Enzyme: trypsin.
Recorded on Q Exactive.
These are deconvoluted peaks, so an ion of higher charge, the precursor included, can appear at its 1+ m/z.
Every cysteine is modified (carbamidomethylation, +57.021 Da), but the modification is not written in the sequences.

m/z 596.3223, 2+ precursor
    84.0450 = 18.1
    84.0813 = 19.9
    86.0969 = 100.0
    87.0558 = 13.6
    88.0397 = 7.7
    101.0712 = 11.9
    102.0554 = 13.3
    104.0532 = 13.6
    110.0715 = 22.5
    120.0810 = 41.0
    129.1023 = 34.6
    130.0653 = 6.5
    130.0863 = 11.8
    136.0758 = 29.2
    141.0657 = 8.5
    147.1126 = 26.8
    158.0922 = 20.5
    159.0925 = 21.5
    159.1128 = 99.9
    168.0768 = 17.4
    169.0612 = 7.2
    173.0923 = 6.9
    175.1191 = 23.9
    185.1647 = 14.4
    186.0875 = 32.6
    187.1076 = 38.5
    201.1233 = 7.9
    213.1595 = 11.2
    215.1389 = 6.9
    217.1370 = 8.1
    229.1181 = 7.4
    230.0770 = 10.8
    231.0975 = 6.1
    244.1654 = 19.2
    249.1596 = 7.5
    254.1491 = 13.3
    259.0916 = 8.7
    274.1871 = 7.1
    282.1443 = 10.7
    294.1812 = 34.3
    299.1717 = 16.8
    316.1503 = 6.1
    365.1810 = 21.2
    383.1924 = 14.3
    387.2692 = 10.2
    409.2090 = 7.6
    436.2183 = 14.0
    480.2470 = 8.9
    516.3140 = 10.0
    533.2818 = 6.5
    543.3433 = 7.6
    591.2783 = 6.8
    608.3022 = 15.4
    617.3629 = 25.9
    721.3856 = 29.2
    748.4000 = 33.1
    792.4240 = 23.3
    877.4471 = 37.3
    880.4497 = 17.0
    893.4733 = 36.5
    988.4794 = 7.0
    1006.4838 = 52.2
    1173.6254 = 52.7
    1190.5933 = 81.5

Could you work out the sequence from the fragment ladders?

The precursor sits at m/z 596.3223 with charge 2+, so the neutral mass is 1190.630 Da.

Stepping through the y ions from the C-terminus, beginning from water plus a proton (19.018):
y1 147.1126: +128.0948 = K
y2 294.1812: +147.0686 = F
y3 409.2090: +115.0278 = D
y4 480.2470: +71.0380 = A
y5 608.3022: +128.0552 = Q
y6 721.3856: +113.0834 = L/I
y7 792.4240: +71.0384 = A
y8 893.4733: +101.0493 = T
Step from the final y ion to the whole peptide (MH+): 298.16 = a gap, left open

b-ion series, N-terminus onward, starting at 1.007 (a proton):
b2 186.0875: +185.0802 = perhaps A + N, or G + Q (order unknown)
b3 299.1717: +113.0842 = L/I

These steps get as far as (185.0802 Da)LTALQADFK, leaving the gaps open. Each L may be isoleucine.

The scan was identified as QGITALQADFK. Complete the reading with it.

- QG: calculated 185.080, observed 185.0802
Peptide mass: 1190.630 Da (calculated).

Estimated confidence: 99%
Explained peaks: immonium L/I 86.10; immonium F 120.08; y8 893.47; y1-H2O 129.10; y2 294.18; b2 186.09; y6 721.39; y1 147.11; y7 792.42; a2 158.09; immonium K-NH3 84.08; immonium Q-NH3 84.05; b2-H2O 168.08; b9-H2O 880.45; b3 299.17; y5 608.30; b4-NH3 383.19; a1 101.07; y1-NH3 130.09; b3-NH3 282.14; y4 480.25; immonium D 88.04; y3 409.21; b2-NH3 169.06; y5-NH3 591.28